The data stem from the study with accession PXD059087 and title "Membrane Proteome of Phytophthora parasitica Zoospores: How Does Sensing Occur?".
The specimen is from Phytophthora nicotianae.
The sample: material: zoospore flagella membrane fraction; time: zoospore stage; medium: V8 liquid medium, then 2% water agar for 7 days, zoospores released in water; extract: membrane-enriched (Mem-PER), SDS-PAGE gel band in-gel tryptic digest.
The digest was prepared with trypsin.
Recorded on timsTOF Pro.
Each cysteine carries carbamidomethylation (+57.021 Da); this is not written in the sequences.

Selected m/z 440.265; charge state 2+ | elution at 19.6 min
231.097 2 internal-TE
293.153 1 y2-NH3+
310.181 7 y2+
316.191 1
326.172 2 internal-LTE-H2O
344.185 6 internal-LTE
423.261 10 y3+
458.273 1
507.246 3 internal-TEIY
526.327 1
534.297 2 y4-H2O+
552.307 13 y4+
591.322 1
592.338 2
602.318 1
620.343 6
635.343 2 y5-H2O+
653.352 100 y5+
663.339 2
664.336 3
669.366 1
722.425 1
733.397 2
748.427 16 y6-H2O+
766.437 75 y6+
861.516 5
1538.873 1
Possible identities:
1) ILTEIYK, 0.98
Modified residues: none
Molecular formula: C42H70N8O12
Theoretical neutral mass: 878.5113 Da
Share of listed intensity explained: 89%
Measured neutral mass: 878.515 Da